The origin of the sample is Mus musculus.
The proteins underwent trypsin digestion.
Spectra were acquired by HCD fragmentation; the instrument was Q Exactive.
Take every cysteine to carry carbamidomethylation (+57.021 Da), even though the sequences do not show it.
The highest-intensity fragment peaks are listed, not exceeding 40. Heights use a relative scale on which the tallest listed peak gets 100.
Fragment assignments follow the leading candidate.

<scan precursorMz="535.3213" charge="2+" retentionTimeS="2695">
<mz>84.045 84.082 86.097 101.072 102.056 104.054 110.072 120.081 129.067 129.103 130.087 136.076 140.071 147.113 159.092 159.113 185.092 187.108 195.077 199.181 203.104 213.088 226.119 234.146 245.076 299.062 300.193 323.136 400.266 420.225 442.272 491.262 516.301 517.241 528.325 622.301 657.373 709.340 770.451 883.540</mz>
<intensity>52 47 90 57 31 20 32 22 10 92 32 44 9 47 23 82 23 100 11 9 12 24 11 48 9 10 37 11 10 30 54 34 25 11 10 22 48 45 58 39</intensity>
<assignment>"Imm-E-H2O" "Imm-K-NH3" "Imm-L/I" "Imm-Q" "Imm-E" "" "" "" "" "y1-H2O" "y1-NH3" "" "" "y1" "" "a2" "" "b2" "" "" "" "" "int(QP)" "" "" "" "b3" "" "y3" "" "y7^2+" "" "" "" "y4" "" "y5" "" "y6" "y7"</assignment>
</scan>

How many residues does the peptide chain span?
9 amino acid residues.

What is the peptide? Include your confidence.
SVLLEQPRK (99%)

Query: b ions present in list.
b2 and b3.

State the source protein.
Integrator complex subunit 13 (IntS13, Q8QZV7), residues 359 to 367.